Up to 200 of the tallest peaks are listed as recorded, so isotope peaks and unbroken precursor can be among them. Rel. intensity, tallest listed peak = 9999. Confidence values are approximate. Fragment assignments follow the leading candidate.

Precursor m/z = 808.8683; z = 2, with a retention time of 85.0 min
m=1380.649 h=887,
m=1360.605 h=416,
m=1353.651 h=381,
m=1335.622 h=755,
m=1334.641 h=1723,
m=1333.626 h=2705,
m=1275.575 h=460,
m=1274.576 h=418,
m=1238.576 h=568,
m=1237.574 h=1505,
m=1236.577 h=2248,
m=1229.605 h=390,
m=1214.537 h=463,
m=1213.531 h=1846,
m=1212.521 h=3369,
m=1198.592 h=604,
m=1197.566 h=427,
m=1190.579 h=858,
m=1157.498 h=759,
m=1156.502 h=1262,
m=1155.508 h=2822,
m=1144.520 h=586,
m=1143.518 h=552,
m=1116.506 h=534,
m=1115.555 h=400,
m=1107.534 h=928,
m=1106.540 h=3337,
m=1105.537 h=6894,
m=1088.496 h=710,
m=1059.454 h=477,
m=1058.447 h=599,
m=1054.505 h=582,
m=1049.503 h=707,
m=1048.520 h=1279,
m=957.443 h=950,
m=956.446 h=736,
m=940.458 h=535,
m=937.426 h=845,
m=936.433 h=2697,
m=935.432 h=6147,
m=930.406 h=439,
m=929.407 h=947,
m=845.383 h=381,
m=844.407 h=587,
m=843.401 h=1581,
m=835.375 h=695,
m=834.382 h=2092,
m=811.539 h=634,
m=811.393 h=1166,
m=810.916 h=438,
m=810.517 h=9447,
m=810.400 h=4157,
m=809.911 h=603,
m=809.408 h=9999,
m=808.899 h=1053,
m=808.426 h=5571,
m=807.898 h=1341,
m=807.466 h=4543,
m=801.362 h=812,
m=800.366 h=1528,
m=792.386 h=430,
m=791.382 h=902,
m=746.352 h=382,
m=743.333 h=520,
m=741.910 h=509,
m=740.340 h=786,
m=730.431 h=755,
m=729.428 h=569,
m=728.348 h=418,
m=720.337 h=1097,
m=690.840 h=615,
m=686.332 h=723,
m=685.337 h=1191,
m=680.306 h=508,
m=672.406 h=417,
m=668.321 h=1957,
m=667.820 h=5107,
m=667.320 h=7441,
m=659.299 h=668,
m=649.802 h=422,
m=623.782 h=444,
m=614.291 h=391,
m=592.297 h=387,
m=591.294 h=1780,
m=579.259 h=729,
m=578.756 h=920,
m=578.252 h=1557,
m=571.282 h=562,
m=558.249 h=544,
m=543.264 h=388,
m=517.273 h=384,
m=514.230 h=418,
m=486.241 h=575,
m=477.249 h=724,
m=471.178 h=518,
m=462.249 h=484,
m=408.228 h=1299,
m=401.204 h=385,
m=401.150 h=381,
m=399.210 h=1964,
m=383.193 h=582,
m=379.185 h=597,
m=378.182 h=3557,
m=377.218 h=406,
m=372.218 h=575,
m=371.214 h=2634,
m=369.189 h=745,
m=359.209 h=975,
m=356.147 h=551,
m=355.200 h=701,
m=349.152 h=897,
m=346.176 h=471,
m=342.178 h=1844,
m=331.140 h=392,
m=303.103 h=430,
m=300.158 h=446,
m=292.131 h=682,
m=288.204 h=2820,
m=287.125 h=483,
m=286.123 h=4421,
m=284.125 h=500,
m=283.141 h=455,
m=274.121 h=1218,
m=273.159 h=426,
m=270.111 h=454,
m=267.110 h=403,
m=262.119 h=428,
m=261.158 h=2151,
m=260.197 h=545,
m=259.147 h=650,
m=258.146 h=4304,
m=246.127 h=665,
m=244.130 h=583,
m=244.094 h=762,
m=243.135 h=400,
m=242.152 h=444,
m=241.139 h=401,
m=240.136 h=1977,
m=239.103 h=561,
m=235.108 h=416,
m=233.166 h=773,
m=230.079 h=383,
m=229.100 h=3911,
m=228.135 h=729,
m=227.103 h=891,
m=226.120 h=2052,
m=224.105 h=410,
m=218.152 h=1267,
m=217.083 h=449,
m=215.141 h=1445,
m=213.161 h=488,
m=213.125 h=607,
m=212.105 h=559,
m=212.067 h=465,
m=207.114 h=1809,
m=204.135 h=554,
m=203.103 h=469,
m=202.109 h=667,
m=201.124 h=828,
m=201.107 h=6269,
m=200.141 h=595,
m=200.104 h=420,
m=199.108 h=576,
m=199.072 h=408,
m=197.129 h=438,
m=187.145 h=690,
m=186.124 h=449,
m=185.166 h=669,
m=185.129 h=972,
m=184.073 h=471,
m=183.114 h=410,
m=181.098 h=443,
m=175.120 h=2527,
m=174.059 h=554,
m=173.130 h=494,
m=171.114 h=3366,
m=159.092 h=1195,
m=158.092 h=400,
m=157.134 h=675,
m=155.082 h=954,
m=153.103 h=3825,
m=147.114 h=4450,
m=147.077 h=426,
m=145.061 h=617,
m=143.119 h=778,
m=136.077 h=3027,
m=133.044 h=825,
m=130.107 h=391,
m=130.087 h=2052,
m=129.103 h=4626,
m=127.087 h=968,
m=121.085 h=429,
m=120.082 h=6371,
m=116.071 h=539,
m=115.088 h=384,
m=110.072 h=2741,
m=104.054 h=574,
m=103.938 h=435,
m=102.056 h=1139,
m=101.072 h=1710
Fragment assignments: 147.114 (y1) | 261.158 (y2) | 408.228 (y3) | 571.282 (y4) | 685.337 (y5) | 800.366 (y6) | 929.407 (y7) | 1058.447 (y8) | 1155.508 (y9) | 578.252 (y9^2) | 1212.521 (y10) | 680.306 (y11^2) | 171.114 (b2) | 258.146 (b3) | 129.103 (y1-H2O) | 130.087 (y1-NH3) | 244.130 (y2-NH3) | 743.333 (y13-H2O^2) | 153.103 (b2-H2O) | 240.136 (b3-H2O) | 143.119 (a2) | 274.121 (internal-GSF-H2O) | 284.125 (internal-GPE) | 292.131 (internal-GSF) | 349.152 (internal-GSFG) | 356.147 (internal-PEE) | 471.178 (internal-PEED) | 102.056 (imm(E)) | 120.082 (imm(F)) | 136.077 (imm(Y)) | 121.085 (imm(F) isotope) | 130.107 (y1-H2O isotope) | 241.139 (b3-H2O isotope) | 259.147 (b3 isotope) | 578.756 (y9^2 isotope) | 579.259 (y9^2 2nd isotope) | 801.362 (y6 isotope) | 930.406 (y7 isotope) | 1059.454 (y8 isotope) | 1156.502 (y9 isotope) | 1157.498 (y9 2nd isotope) | 1213.531 (y10 isotope) | 1214.537 (y10 2nd isotope)
Potential peptides:
* IGSFGPEEDNYFNK | 99%
PTMs: none; Theoretical neutral mass: 1615.7155 Da; Error: +4.1 ppm; Explained intensity: 26%; Bond coverage: 12 of 13; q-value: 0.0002; Observed mass: 1615.722 Da; Stretches of unproven order: I1-G2

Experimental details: Biological source: Candida albicans. The peptides result from digestion with trypsin. Instrument = LTQ Orbitrap Elite; fragmentation = HCD.